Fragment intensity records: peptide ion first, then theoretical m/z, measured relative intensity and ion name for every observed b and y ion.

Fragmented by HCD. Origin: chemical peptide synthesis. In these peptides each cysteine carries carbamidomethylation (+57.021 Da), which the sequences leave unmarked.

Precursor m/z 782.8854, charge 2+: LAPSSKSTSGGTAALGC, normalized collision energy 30
179.048 : 800 "y1+"
236.070 : 1000 "y2+"
282.181 : 180 "b3+"
349.154 : 560 "y3+"
369.213 : 70 "b4+"
420.191 : 150 "y4+"
491.228 : 50 "y5+"
537.775 : 140 "b12++"
573.293 : 450 "b13++"
584.340 : 120 "b6+"
608.812 : 590 "b14++"
665.354 : 120 "b15++"
859.452 : 110 "b9+"
916.473 : 70 "b10+"
973.495 : 90 "b11+"
1074.543 : 70 "b12+"
1109.526 : 60 "y12+"
1145.580 : 210 "b13+"
1216.617 : 510 "b14+"
1283.590 : 80 "y14+"
1329.701 : 230 "b15+"

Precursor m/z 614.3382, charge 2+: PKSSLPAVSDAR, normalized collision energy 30
175.119 : 40 "y1+"
226.155 : 320 "b2+"
246.156 : 360 "y2+"
313.187 : 70 "b3+"
400.219 : 30 "b4+"
448.215 : 30 "y4+"
513.303 : 260 "b5+"
547.283 : 20 "y5+"
565.812 : 170 "y11++"
618.321 : 30 "y6+"
715.373 : 1000 "y7+"
780.461 : 20 "b8+"
828.457 : 100 "y8+"
915.489 : 170 "y9+"
982.520 : 100 "b10+"
1002.521 : 760 "y10+"
1130.616 : 40 "y11+"

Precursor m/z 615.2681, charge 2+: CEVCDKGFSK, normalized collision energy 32
147.113 : 280 "y1+"
234.145 : 260 "y2+"
290.081 : 1000 "b2+"
381.213 : 60 "y3+"
389.149 : 290 "b3+"
421.197 : 100 "y7++"
438.235 : 220 "y4+"
470.731 : 210 "y8++"
535.253 : 80 "y9++"
566.330 : 340 "y5+"
664.207 : 70 "b5+"
681.357 : 240 "y6+"
841.387 : 740 "y7+"
849.323 : 40 "b7+"
940.456 : 770 "y8+"
996.391 : 30 "b8+"
1069.498 : 80 "y9+"

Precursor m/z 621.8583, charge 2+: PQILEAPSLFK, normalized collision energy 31
147.113 : 130 "y1+"
226.119 : 1000 "b2+"
294.181 : 130 "y2+"
339.203 : 350 "b3+"
407.265 : 40 "y3+"
452.287 : 70 "b4+"
573.332 : 40 "y10++"
581.329 : 50 "b5+"
591.350 : 300 "y5+"
652.366 : 60 "b6+"
662.387 : 260 "y6+"
791.430 : 280 "y7+"
836.451 : 30 "b8+"
904.514 : 550 "y8+"
1017.598 : 640 "y9+"
1145.656 : 70 "y10+"

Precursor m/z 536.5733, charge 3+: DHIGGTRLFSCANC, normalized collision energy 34
179.048 : 1000 "y1+"
212.103 : 50 "b4++"
253.093 : 900 "b2+"
293.091 : 90 "y2+"
366.177 : 230 "b3+"
369.188 : 30 "b7++"
423.199 : 20 "b4+"
425.730 : 40 "b8++"
499.264 : 60 "b9++"
542.780 : 70 "b10++"
622.796 : 70 "b11++"
715.336 : 20 "b13++"

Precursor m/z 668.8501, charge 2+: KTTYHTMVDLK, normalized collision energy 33
147.113 : 871 "y1+"
230.150 : 59 "b2+"
260.197 : 1000 "y2+"
375.224 : 200 "y3+"
422.223 : 71 "y7++"
474.292 : 47 "y4+"
494.261 : 59 "b4+"
503.755 : 35 "y8++"
539.255 : 223 "b9++"
595.797 : 94 "b10++"
604.803 : 106 "y10++"
631.320 : 129 "b5+"
706.380 : 188 "y6+"
843.439 : 247 "y7+"
863.408 : 82 "b7+"
1006.503 : 153 "y8+"
1077.503 : 541 "b9+"
1107.550 : 212 "y9+"
1190.587 : 129 "b10+"
1208.598 : 188 "y10+"

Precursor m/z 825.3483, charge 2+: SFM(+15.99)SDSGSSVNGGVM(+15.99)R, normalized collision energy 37
175.119 : 676 "y1+"
235.108 : 1000 "b2+"
322.154 : 270 "y2+"
382.143 : 487 "b3+"
478.244 : 243 "y4+"
535.266 : 567 "y5+"
649.309 : 1000 "y6+"
748.377 : 351 "y7+"
835.409 : 487 "y8+"
922.441 : 243 "y9+"
979.463 : 648 "y10+"
1066.495 : 703 "y11+"
1181.521 : 243 "y12+"
1268.554 : 432 "y13+"

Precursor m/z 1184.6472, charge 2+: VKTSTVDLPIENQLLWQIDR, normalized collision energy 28
175.119 : 214 "y1+"
228.171 : 71 "b2+"
403.230 : 143 "y3+"
517.298 : 71 "b5+"
531.289 : 214 "y4+"
616.366 : 286 "b6+"
717.368 : 286 "y5+"
731.393 : 500 "b7+"
826.467 : 214 "b15++"
830.452 : 143 "y6+"
844.477 : 857 "b8+"
1054.614 : 71 "b10+"
1071.595 : 143 "y8+"
1314.680 : 143 "y10+"
1524.817 : 1000 "y12+"
1637.901 : 214 "y13+"
1752.928 : 143 "y14+"

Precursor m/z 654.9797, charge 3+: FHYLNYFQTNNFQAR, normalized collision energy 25
175.119 : 90 "y1+"
246.156 : 130 "y2+"
285.135 : 220 "b2+"
374.215 : 160 "y3+"
419.698 : 80 "b6++"
425.712 : 120 "y7++"
448.198 : 120 "b3+"
489.741 : 80 "y8++"
493.232 : 110 "b7++"
521.283 : 260 "y4+"
557.261 : 70 "b8++"
561.282 : 60 "b4+"
607.785 : 100 "b9++"
635.326 : 270 "y5+"
675.325 : 240 "b5+"
721.828 : 50 "b11++"
749.369 : 400 "y6+"
838.388 : 1000 "b6+"
850.417 : 850 "y7+"
859.392 : 40 "b13++"
978.475 : 400 "y8+"
985.457 : 350 "b7+"
1113.515 : 110 "b8+"
1125.544 : 80 "y9+"

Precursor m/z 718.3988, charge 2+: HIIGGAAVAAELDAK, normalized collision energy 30
147.113 : 100 "y1+"
218.150 : 190 "y2+"
251.150 : 1000 "b2+"
333.177 : 90 "y3+"
359.193 : 80 "y7++"
364.234 : 200 "b3+"
395.732 : 70 "b9++"
421.256 : 40 "b4+"
431.251 : 30 "b10++"
446.261 : 80 "y4+"
478.277 : 30 "b5+"
495.772 : 20 "b11++"
549.314 : 50 "b6+"
575.304 : 80 "y5+"
593.327 : 60 "y13++"
620.352 : 70 "b7+"
646.341 : 90 "y6+"
717.378 : 140 "y7+"
719.420 : 80 "b8+"
790.457 : 60 "b9+"
816.446 : 60 "y8+"
861.494 : 40 "b10+"
887.483 : 80 "y9+"
958.520 : 30 "y10+"
990.537 : 50 "b11+"
1015.542 : 70 "y11+"
1072.563 : 320 "y12+"
1103.621 : 10 "b12+"
1185.647 : 730 "y13+"
1218.648 : 50 "b13+"
1289.685 : 30 "b14+"
1298.731 : 80 "y14+"

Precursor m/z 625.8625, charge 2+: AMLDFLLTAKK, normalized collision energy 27
147.113 : 120 "y1+"
203.085 : 890 "b2+"
275.208 : 80 "y2+"
316.169 : 130 "b3+"
346.245 : 100 "y3+"
410.768 : 60 "y7++"
431.196 : 150 "b4+"
447.293 : 240 "y4+"
468.282 : 50 "y8++"
524.824 : 870 "y9++"
560.377 : 290 "y5+"
578.264 : 90 "b5+"
590.344 : 350 "y10++"
673.461 : 280 "y6+"
691.348 : 90 "b6+"
804.432 : 30 "b7+"
820.529 : 430 "y7+"
905.480 : 20 "b8+"
935.556 : 910 "y8+"
1048.640 : 1000 "y9+"
1179.681 : 20 "y10+"

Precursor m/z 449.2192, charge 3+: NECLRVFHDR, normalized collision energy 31
175.119 : 530 "y1+"
214.106 : 120 "y3++"
244.093 : 70 "b2+"
287.640 : 50 "y4++"
290.146 : 130 "y2+"
337.174 : 20 "y5++"
404.123 : 10 "b3+"
415.225 : 220 "y6++"
427.205 : 380 "y3+"
471.767 : 610 "y7++"
551.782 : 1000 "y8++"
574.273 : 200 "y4+"
616.304 : 510 "y9++"
673.342 : 140 "y5+"